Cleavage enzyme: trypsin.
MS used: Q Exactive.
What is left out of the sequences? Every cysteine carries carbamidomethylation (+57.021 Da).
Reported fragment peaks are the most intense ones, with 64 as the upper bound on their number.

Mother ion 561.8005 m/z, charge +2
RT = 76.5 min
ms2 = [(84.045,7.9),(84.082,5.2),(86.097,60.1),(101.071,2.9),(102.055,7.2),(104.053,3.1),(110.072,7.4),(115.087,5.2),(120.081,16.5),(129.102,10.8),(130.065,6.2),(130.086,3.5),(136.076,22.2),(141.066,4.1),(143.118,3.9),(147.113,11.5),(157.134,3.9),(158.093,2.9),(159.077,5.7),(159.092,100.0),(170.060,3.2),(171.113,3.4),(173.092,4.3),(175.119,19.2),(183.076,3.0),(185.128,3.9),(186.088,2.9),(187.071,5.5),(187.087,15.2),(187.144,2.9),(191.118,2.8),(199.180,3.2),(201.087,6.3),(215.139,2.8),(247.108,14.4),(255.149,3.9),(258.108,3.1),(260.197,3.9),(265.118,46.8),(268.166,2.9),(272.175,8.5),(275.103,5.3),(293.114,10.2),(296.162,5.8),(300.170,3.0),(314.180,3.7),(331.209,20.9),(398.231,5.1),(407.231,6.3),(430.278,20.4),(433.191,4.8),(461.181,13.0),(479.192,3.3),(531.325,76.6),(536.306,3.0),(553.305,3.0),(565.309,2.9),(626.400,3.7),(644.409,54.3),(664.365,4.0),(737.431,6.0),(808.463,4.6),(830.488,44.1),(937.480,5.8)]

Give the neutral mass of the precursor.
1121.586 Da, where the mass equals 2 times (m/z − 1.00728).

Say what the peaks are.
159.092  W immonium
531.325  y5
86.097  L/I immonium
644.409  y6
265.118  a2
830.488  y7
136.076  Y immonium
331.209  y3
430.278  y4
175.119  y1
461.181  b3-H2O
293.114  b2
272.175  internal WL-CO
84.045  E-H2O immonium
102.055  a1
407.231  y7-NH3 2+
275.103  b2-H2O
314.180  y3-NH3
626.400  y6-H2O
479.192  b3
300.170  internal WL
187.144  internal LT-CO
158.093  y1-NH3
215.139  internal LT

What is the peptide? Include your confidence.
  EYWLTVGVR (99%)

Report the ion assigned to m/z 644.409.
Assignment for m/z 644.409: y6, i.e. the last 6 residues (LTVGVR), charge 1+.

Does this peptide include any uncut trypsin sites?
No site was missed.